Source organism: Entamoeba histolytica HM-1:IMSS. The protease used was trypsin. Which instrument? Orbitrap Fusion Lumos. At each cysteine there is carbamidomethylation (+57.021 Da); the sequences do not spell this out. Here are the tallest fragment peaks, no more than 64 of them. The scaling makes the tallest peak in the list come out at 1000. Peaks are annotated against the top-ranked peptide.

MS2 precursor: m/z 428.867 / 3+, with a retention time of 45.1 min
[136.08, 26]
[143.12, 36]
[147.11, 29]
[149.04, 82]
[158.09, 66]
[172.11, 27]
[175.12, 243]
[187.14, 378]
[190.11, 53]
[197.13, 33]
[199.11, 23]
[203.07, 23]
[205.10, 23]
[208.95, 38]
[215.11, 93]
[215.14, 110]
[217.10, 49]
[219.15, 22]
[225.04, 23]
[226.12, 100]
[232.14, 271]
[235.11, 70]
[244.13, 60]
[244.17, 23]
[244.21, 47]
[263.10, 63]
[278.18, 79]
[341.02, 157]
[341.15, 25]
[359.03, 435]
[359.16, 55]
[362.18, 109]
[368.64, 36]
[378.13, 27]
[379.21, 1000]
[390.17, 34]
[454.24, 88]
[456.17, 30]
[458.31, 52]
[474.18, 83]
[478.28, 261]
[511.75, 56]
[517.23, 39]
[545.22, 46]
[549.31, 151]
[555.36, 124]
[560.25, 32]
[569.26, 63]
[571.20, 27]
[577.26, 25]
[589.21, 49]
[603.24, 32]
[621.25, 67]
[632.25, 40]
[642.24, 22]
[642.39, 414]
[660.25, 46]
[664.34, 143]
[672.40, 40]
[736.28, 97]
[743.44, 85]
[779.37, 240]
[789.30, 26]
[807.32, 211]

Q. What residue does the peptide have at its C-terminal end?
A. Arginine, symbol R.

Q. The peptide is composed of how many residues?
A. Residues: 11.

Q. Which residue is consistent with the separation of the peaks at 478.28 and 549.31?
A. A gap of 71.03 fits alanine (A), residue mass 71.04.

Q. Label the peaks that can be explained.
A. y1 +R (175.12), y2 +G (232.14), y3 +F (379.21), y3^2 (190.11), y4 +V (478.28), y5 +A (549.31), y6 +D (664.34), y7 +D (779.37), y8^2 +K (454.24), y9^2 +D (511.75), y10^2 +D (569.26), b2 +FD (263.10), b3 +D (378.13), b5 +KD (621.25), b6 +D (736.28), b6^2 (368.64), b7 +A (807.32), y1-NH3 (158.09), y2-NH3 (215.11), y3-NH3 (362.18), y10-H2O^2 (560.25), b5-H2O (603.24), b7-H2O (789.30), a2 (235.11), internal FG (205.10), internal DK (244.13), internal DDK (359.16), internal DDKD (474.18)

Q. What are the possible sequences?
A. FDDKDDAVFGR
Confidence: 0.99

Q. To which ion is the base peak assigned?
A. You are looking at y3 at m/z 379.21, which corresponds to the last 3 residues (FGR), charge 1+.

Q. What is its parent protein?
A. Arp2/3 complex 34 kDa subunit (EHI_091250, C4M782), residues 167 to 177.